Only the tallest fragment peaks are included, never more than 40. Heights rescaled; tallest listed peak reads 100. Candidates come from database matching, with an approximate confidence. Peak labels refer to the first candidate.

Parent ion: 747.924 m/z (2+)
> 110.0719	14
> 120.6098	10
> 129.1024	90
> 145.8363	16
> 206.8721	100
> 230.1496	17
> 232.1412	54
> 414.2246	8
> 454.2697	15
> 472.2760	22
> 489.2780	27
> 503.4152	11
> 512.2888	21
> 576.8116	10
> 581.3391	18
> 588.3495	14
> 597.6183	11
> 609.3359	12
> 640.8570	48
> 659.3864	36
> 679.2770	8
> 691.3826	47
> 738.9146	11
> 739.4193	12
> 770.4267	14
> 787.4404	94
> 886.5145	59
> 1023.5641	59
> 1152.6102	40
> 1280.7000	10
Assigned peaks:
  232.14 y2
  489.28 y4
  588.35 y5
  659.39 y6
  787.44 y7
  886.51 y8
  1023.56 y9
  512.29 y9^2
  1152.61 y10
  576.81 y10^2
  1280.70 y11
  640.86 y11^2
  691.38 y12^2
  472.28 b4
  609.34 b5
  770.43 y7-NH3
  454.27 b4-H2O
  581.34 a5
  738.91 p-H2O^2
  739.42 p-NH3^2
  230.15 internal TK
  110.07 imm. H
Assignment: LTKEHVQAVKEGR (firm)
Modifications: none; Theoretical neutral mass: 1493.8314 Da; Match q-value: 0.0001; Protein: DNA-directed RNA polymerase subunit beta (PF1564, Q8U0M3); Position in protein: 586-598; Measured neutral mass: 1493.833 Da; Residues the ladder does not order: K10-E11, G12-R13

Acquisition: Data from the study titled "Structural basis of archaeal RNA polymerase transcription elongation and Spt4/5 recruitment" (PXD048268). Origin (species): Pyrococcus furiosus. Structure-function study of archaeal RNA polymerase and Spt4/5 in Pyrococcus furiosus. Affinity purification-mass spectrometry compared His-tagged RNA polymerase (rpoD-tagged strain) pulldowns with a His-tag-only control strain to identify interacting proteins, four replicates each. The protein sample was treated with trypsin for digestion. The instrument used was Q Exactive HF.